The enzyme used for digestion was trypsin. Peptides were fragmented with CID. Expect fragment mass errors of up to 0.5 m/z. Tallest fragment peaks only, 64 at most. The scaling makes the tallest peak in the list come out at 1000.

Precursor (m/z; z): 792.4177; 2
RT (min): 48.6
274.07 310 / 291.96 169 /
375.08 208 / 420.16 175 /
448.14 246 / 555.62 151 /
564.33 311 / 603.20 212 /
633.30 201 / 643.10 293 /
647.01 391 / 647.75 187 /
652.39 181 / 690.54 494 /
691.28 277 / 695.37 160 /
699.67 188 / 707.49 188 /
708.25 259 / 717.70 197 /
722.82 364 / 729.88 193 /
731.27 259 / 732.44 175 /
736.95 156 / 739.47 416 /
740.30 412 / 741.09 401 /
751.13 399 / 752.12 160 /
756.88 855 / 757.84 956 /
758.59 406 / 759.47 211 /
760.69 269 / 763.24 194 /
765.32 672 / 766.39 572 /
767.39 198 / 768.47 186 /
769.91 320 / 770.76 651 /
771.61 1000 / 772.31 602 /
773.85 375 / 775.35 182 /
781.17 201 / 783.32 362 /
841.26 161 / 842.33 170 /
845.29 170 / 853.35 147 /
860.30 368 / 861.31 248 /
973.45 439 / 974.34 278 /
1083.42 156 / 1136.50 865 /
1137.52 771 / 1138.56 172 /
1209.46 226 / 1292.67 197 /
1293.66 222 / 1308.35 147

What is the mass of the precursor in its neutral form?
1582.821 Da, calculated as (m/z − 1.00728) × 2.

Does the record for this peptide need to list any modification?
Yes, this peptide has carbamidomethylation on the N-terminus.

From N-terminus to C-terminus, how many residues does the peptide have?
Residue count: 13.

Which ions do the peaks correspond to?
375.08 (y3 +VEK), 603.20 (y5 +EV), 731.27 (y6 +K), 860.30 (y7 +E), 973.45 (y8 +L), 1136.50 (y9 +Y), 1292.67 (y11 +GV), 647.01 (y11^2), 690.54 (y12^2 +S), 291.96 (b2 +[Carbamidomethyl]-FS), 448.14 (b4 +GV), 853.35 (b7 +YLE), 1209.46 (b10 +KEV), 842.33 (y7-18), 274.07 (b2-18), 420.16 (a4), 783.32 (precursor-18^2), 861.31 (y7 M+1), 974.34 (y8 M+1), 1137.52 (y9 M+1)

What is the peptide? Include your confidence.
[Carbamidomethyl]-FSGVYLEKEVVEK (prob. 0.85); or anything else (prob. 0.15)

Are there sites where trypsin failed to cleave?
1 in total, after K8.

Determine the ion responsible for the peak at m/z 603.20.
What appears at m/z 603.20 is y5, namely the last 5 residues (EVVEK), charge 1+.

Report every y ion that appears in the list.
y3, y5, y6, y7, y8, y9, y11 and y12.

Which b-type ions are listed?
b2, b4, b7 and b10.